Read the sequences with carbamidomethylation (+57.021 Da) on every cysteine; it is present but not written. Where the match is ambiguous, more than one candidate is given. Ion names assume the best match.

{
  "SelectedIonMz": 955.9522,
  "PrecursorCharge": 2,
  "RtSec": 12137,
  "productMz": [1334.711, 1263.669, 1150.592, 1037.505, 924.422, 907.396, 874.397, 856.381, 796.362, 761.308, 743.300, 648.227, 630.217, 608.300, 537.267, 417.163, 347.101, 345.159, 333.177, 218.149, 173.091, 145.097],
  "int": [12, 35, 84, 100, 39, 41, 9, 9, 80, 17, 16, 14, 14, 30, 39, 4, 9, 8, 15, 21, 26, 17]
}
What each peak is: a2 at 145.10, b2 at 173.09, y2 at 218.15, y3 at 333.18, int CAL at 345.16, int DCA at 347.10, b4 at 417.16, y5 at 537.27, y6 at 608.30, b6-H2O at 630.22, b6 at 648.23, b7-H2O at 743.30, b7 at 761.31, y8 at 796.36, b8-H2O at 856.38, b8 at 874.40, y9-NH3 at 907.40, y9 at 924.42, y10 at 1037.51, y11 at 1150.59, y12 at 1263.67, y13 at 1334.71
Proposed peptide: TAEDCALLLQGMAGFDAK, 99%
Modified residues: only the fixed ones
Chemical formula: C81H131N21O28S2
Calculated monoisotopic mass: 1909.8914 Da
Precursor mass error: -0.8 ppm
Bond coverage: 12 of 17
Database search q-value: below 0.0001
Taxon: Pseudomonas putida
Neutral mass: 1909.890 Da

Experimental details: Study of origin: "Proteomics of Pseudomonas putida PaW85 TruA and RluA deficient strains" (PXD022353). The sample was sourced from Pseudomonas putida KT2440. Sample conditions: strain: PaW85 (KT2440 isogenic); material: whole cells; genotype: truA deletion; medium: M9 glucose + casamino acids; time: mid-log phase. The peptides result from digestion with trypsin. Analysis was carried out on LTQ Orbitrap XL.